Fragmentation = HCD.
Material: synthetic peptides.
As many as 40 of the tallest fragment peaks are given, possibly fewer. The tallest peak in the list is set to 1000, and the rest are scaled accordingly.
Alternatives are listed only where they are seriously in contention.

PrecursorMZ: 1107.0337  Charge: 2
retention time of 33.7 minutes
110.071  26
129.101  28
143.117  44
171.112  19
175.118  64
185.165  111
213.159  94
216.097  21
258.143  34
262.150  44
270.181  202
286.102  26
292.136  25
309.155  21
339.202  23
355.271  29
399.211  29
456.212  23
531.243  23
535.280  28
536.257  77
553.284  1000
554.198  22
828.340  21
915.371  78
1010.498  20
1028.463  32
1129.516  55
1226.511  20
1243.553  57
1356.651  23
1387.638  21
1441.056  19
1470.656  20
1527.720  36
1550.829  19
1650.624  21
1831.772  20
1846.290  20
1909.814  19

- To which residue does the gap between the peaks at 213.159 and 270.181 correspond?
  The gap is 57.022, which matches glycine (G), residue mass 57.021.

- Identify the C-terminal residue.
  Arginine, symbol R.

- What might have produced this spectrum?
  IVGISSEGNLNTLSC(cam)DPGHSR (confidence 99%)

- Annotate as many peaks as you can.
  110.071 → immonium H
143.117 → internal GI-CO
171.112 → internal GI
175.118 → y1
185.165 → a2
213.159 → b2
216.097 → internal NT
258.143 → internal GIS
262.150 → y2
270.181 → b3
399.211 → y3
535.280 → y5-H2O
536.257 → y5-NH3
553.284 → y5
828.340 → y7
915.371 → y8
1028.463 → y9
1129.516 → y10
1226.511 → y11-NH3
1243.553 → y11
1356.651 → y12
1470.656 → y13
1527.720 → y14

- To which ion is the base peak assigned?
  The ion observed at m/z 553.284 is y5. It represents the last 5 residues (PGHSR), charge 1+.

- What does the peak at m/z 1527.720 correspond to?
  That's y14 at m/z 1527.720, in other words the last 14 residues (GNLNTLSCDPGHSR), charge 1+.

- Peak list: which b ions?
  b2 and b3.